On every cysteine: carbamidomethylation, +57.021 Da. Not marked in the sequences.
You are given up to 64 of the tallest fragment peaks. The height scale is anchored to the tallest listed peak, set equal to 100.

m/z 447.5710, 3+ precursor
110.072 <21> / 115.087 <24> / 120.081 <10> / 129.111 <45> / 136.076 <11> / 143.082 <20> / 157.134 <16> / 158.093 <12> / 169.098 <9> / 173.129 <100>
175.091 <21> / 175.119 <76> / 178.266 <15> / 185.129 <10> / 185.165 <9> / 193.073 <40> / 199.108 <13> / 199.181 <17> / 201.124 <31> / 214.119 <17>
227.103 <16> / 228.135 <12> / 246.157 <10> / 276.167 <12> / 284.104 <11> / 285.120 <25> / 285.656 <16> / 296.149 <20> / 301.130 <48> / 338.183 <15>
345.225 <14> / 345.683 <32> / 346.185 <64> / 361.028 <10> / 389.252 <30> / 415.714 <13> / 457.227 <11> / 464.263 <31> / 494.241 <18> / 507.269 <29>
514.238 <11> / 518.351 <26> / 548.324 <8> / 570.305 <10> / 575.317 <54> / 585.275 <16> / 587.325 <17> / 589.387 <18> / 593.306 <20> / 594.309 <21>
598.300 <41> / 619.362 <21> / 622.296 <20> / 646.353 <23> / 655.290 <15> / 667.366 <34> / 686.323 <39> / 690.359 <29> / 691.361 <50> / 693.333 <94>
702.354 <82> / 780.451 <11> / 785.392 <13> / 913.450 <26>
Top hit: LSHPYPAGELTR
Estimated confidence: 99%
Mods: none
Mass error: +2.0 ppm
Intensity explained: 26%
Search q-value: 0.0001
Precursor neutral mass: 1339.691 Da
Fragment ions:
* 110.07 = imm(H)
* 136.08 = imm(Y)
* 158.09 = y1-NH3
* 173.13 = a2
* 175.12 = y1
* 201.12 = b2
* 276.17 = y2
* 338.18 = b3
* 389.25 = y3
* 570.31 = a5
* 575.32 = y5
* 598.30 = b5
* 646.35 = y6

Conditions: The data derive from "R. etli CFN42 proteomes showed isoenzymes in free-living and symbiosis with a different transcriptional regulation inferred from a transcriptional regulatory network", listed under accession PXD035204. The sample was prepared from Rhizobium etli CFN 42. Conditions of this sample: strain: CFN42; material: free-living cells; setting: free-living culture; time: 6 h growth; medium: minimal medium with ammonium chloride and succinate. The proteins were cleaved with trypsin. Note that the data were acquired on LTQ with HCD fragmentation.